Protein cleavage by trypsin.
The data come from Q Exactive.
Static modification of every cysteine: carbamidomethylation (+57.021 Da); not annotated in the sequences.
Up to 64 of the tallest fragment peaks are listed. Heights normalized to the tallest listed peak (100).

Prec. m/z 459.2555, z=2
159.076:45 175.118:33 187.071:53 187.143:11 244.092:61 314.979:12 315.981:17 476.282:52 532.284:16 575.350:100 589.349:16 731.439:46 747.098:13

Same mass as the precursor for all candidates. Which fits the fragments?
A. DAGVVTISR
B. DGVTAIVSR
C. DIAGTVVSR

A
Tally of matched b and y ions: 6 for A, 1 for B and 1 for C.

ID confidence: 99%
Assignments:
mz,ion
159.076,a2
175.118,y1
187.071,b2
244.092,b3
476.282,y4
575.350,y5
731.439,y7